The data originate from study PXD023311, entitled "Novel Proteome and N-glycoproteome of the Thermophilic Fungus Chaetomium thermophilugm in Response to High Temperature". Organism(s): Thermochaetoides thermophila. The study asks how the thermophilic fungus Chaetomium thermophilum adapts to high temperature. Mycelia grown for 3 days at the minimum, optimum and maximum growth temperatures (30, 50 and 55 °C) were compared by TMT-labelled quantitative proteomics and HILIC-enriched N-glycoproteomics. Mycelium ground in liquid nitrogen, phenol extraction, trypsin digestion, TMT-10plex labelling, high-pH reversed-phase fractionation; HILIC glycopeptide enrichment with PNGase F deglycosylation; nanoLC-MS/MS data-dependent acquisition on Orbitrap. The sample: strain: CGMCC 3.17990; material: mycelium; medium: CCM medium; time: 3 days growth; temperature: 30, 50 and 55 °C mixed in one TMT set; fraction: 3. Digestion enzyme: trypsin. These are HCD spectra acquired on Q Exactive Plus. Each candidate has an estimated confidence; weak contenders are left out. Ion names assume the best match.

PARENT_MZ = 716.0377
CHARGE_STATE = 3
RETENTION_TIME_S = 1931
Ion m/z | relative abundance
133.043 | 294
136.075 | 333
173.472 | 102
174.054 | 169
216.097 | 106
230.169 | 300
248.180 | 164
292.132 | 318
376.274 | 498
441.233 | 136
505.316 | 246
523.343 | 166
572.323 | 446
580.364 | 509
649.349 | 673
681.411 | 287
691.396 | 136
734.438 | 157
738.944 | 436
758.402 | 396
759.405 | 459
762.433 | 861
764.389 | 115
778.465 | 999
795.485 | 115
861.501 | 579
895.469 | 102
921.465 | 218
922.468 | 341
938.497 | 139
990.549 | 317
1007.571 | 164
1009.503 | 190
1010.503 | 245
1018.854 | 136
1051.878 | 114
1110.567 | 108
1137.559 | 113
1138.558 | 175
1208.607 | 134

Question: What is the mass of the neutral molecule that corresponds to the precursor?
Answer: Take the m/z, subtract 1.00728, multiply what remains by 3, and you get 2145.091 Da.

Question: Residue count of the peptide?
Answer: A total of 14 residues.

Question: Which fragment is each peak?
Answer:
  376.274 y1
  523.343 y2
  580.364 y3
  681.411 y4
  778.465 y5
  938.497 y6
  649.349 b4
  762.433 b5
  861.501 b6
  990.549 b7
  1208.607 b8
  921.465 y6-NH3
  1138.558 y7-H2O
  734.438 a5
  133.043 imm(C(cam))
  230.169 whole tag

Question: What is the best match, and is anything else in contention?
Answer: [+229.1629]-ASFNLVEW[+31.9898]C[+57.0215]PTGFK[+229.1629]
P(correct): 0.90

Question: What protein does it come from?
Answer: Tubulin alpha chain (CTHT_0073290, G0SHT4, Chaetomium thermophilum), residues 340 to 353.

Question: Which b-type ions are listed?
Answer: b4, b5, b6, b7 and b8.

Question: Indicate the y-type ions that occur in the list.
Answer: y1, y2, y3, y4, y5 and y6.